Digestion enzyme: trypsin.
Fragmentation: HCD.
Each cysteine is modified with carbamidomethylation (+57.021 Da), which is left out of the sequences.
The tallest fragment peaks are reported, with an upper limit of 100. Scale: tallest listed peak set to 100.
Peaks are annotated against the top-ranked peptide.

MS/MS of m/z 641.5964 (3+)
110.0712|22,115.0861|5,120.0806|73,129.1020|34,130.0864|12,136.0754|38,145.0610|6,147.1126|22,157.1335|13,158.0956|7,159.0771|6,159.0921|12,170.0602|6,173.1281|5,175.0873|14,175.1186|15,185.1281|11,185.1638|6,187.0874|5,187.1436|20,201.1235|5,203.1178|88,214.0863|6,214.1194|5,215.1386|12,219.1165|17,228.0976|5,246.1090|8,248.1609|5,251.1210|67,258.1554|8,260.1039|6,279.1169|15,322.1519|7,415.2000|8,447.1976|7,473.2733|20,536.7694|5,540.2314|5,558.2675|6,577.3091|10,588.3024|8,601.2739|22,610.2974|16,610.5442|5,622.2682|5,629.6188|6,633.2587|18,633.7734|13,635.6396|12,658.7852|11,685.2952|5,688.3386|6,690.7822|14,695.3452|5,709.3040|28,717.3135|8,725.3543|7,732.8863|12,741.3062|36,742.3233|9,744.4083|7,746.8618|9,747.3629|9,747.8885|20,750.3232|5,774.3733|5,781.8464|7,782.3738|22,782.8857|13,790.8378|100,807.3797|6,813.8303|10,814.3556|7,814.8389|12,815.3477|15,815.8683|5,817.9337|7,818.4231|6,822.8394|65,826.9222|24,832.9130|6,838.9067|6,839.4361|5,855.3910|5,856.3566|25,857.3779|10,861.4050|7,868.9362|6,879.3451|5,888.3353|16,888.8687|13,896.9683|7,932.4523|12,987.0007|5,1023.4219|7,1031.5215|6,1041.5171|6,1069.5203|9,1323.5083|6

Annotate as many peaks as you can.
m/z 175.1186: y1 +R
m/z 322.1519: y2 +M(ox)
m/z 622.2682: y5 +NGE
m/z 447.1976: y7^2 +RD
m/z 540.2314: y9^2 +AD
m/z 633.2587: y10^2 +W
m/z 690.7822: y11^2 +D
m/z 741.3062: y12^2 +T
m/z 822.8394: y13^2 +Y
m/z 279.1169: b2 +FM
m/z 258.1554: y2-CH4SO
m/z 415.2000: y7-CH4SO^2
m/z 601.2739: y10-CH4SO^2
m/z 658.7852: y11-CH4SO^2
m/z 709.3040: y12-CH4SO^2
m/z 790.8378: y13-CH4SO^2
m/z 813.8303: y13-H2O^2
m/z 879.3451: y14-H2O^2
m/z 251.1210: a2
m/z 120.0806: F immonium
m/z 136.0754: Y immonium
m/z 159.0921: W immonium

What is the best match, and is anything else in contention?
{"FMYTDWADRDNGEM(ox)R": 0.99}

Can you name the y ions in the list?
y1, y2, y5, y7, y9, y10, y11, y12 and y13.

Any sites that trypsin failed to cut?
1 found, after R9.

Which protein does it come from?
Neuroligin-2 (NLGN2, Q8NFZ4, Homo sapiens), residues 433 to 447; number of other genes with the same peptide: 1.